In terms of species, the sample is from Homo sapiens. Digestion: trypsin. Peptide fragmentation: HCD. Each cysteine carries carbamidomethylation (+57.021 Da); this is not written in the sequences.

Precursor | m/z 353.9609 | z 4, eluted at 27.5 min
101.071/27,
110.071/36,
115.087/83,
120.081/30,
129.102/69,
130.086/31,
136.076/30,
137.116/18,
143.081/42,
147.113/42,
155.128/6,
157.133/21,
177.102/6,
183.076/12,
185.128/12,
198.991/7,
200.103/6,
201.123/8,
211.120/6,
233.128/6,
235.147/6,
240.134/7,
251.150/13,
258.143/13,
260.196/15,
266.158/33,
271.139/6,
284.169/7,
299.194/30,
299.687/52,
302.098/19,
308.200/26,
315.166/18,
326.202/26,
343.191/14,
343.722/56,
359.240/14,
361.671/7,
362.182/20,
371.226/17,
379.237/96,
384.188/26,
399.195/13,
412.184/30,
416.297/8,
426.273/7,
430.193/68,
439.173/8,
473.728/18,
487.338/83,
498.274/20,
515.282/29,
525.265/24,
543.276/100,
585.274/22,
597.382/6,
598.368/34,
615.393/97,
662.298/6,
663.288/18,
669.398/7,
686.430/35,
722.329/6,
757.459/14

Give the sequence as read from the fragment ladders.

Precursor (4+) at m/z 353.9609: neutral mass 1411.814 Da.

The y series is read from the C-terminus and starts from water plus a proton (19.018):
y1 147.113: +128.095 = K
y2 260.196: +113.083 = L/I
y3 416.297: +156.101 = R
y4 487.338: +71.041 = A
y5 615.393: +128.055 = Q
y6 686.430: +71.037 = A
Remainder from the last y ion to MH+: 726.39 = residues left unassigned

b ions read from the N-terminal end; the starting point is a proton (1.007):
b2 258.143: +257.136 = a gap that may be A + W, or E + K, or R + T (this step gives no order)
b3 315.166: +57.023 = G
b4 430.193: +115.027 = D
b5 543.276: +113.083 = L/I

The complement of y 686.430 lies 184.12 from b 543.276: a gap that may be A + L/I (this step gives no order)

These singly charged ions give only part of the sequence: {257.136}GDL{184.12}AQARLK. I and L are not distinguished.

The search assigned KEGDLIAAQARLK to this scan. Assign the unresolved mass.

The gap of 257.136 is KE, calculated 257.138.
The gap of 184.12 is IA, calculated 184.121.
Whole peptide: calculated 1411.815 Da, measured 1411.814.

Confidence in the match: confident, 99%
Ion assignments: 101.071: imm. Q, 115.087: int AA-CO, 129.102: y1-H2O, 130.086: y1-NH3, 143.081: int AA, 147.113: y1, 157.133: int IA-CO, 185.128: int IA, 200.103: int AQ, 240.134: b2-H2O, 258.143: b2, 260.196: y2, 271.139: int AAQ, 299.687: y5-NH3^2, 302.098: int EGD, 308.200: y5^2, 315.166: b3, 343.722: y6^2, 379.237: y7^2, 412.184: b4-H2O, 416.297: y3, 430.193: b4, 487.338: y4, 515.282: a5, 525.265: b5-H2O, 543.276: b5, 598.368: y5-NH3, 615.393: y5, 669.398: y6-NH3, 686.430: y6